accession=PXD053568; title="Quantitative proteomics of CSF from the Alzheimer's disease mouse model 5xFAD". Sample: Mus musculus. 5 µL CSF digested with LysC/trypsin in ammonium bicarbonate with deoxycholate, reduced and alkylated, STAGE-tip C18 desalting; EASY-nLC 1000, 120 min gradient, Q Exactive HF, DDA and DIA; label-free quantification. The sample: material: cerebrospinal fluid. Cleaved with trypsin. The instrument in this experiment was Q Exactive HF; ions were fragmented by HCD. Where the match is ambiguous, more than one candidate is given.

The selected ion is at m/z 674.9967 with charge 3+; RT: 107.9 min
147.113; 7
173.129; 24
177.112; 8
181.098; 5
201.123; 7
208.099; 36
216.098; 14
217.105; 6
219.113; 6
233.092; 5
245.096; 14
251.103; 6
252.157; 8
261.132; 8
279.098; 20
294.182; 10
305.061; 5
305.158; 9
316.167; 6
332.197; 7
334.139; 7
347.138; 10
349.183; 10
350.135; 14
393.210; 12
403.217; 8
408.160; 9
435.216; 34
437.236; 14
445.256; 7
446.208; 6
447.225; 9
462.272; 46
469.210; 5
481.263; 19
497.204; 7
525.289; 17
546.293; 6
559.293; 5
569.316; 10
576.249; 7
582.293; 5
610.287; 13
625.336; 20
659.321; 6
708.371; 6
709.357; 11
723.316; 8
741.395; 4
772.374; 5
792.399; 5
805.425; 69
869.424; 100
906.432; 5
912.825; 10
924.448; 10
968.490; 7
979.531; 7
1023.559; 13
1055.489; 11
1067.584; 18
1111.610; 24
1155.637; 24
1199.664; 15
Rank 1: YDAFLVTNMVPM(+15.99)YPAFK (very high)
Formula: C96H139N19O25S2
Calculated mass: 2021.9631 Da
Precursor mass error: +2.6 ppm
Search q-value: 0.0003
From protein: Autotaxin (Enpp2, Q9R1E6)
Order not shown by the fragments: Y1-D2, T7-N8, P14-A15
Peak identities:
147.113; 7 [y1]
173.129; 24 [unknown]
177.112; 8 [unknown]
181.098; 5 [unknown]
201.123; 7 [unknown]
208.099; 36 [unknown]
216.098; 14 [unknown]
217.105; 6 [unknown]
219.113; 6 [unknown]
233.092; 5 [unknown]
245.096; 14 [unknown]
251.103; 6 [a2]
252.157; 8 [unknown]
261.132; 8 [unknown]
279.098; 20 [b2]
294.182; 10 [y2]
305.061; 5 [unknown]
305.158; 9 [unknown]
316.167; 6 [PAF internal]
332.197; 7 [AFL internal]
334.139; 7 [DAF internal]
347.138; 10 [TNM internal]
349.183; 10 [unknown]
350.135; 14 [b3]
393.210; 12 [unknown]
403.217; 8 [y7-CH4SO 2+]
408.160; 9 [PM(+15.99)Y internal]
435.216; 34 [y7 2+]
437.236; 14 [unknown]
445.256; 7 [unknown]
446.208; 6 [VTNM internal]
447.225; 9 [DAFL internal]
462.272; 46 [y4]
469.210; 5 [a4]
481.263; 19 [unknown]
497.204; 7 [b4]
525.289; 17 [unknown]
546.293; 6 [unknown]
559.293; 5 [unknown]
569.316; 10 [unknown]
576.249; 7 [PM(+15.99)YPA internal]
582.293; 5 [a5]
610.287; 13 [b5]
625.336; 20 [y5]
659.321; 6 [unknown]
708.371; 6 [y6-CH4SO]
709.357; 11 [b6]
723.316; 8 [PM(+15.99)YPAF internal]
741.395; 4 [unknown]
772.374; 5 [y6]
792.399; 5 [b7-H2O]
805.425; 69 [y7-CH4SO]
869.424; 100 [y7]
906.432; 5 [b8-H2O]
912.825; 10 [unknown]
924.448; 10 [b8]
968.490; 7 [y8]
979.531; 7 [unknown]
1023.559; 13 [unknown]
1055.489; 11 [b9]
1067.584; 18 [unknown]
1111.610; 24 [unknown]
1155.637; 24 [unknown]
1199.664; 15 [unknown]